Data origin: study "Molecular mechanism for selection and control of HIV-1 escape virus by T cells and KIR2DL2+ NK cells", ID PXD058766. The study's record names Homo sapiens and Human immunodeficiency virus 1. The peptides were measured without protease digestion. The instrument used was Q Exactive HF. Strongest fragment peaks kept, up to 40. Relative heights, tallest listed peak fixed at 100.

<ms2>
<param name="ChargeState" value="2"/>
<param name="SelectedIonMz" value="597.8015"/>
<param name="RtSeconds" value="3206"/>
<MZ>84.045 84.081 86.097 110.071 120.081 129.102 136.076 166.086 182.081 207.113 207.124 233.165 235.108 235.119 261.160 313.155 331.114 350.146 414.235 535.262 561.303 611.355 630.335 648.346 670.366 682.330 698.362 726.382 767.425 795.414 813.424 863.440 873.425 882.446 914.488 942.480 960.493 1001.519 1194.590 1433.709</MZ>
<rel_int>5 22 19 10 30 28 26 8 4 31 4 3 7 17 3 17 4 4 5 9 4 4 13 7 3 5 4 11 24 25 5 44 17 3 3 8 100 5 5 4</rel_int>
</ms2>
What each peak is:
- immonium K-NH3, 84.081
- immonium L/I, 86.097
- immonium H, 110.071
- immonium F, 120.081
- immonium Y, 136.076
- y1, 166.086
- a2, 207.113
- int PH-CO, 207.124
- int IF-CO, 233.165
- b2, 235.108
- int PH, 235.119
- int IF, 261.160
- y2, 313.155
- int PHD, 350.146
- int DGKI, 414.235
- int PHDGK, 535.262
- y5, 611.355
- int PHDGKI, 648.346
- y6, 726.382
- y7, 863.440
- b8, 882.446
- y8-H2O, 942.480
- y8, 960.493
- parent, 1194.590
Leading candidate: AYPHDGKIFF
Confidence in the match: 0.99
Other candidates: n/a
Modifications: none
Chemical formula: C59H79N13O14
Theoretical neutral mass: 1193.5869 Da
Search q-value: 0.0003
Taxon: Homo sapiens
Neutral mass: 1193.588 Da